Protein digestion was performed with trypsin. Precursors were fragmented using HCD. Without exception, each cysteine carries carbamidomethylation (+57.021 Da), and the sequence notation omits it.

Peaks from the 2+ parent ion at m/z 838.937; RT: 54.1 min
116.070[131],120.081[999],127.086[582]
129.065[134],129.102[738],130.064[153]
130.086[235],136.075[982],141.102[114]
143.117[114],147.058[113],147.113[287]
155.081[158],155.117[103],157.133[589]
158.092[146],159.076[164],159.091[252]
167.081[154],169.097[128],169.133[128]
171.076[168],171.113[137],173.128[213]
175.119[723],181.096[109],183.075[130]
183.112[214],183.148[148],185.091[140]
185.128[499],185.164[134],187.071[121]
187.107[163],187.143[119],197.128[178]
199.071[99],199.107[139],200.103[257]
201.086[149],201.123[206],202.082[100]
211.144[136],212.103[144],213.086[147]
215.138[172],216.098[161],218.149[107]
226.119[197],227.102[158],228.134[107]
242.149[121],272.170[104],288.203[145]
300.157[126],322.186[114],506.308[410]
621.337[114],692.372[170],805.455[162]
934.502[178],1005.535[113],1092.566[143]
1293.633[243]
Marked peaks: y1 = 175.12 | y2 = 322.19 | y4 = 506.31 | y5 = 621.34 | y6 = 692.37 | y7 = 805.46 | y8 = 934.50 | y9 = 1005.54 | y10 = 1092.57 | y12 = 1293.63 | b2 = 185.13 | y1-NH3 = 158.09 | a2 = 157.13 | internal IAD = 300.16 | immonium F = 120.08
First choice: AIAQSNSAEIADALFR
Est. probability: 50%
Alternatives: AIAQSNSAEIADAIFR (50%)
Observed mass: 1675.859 Da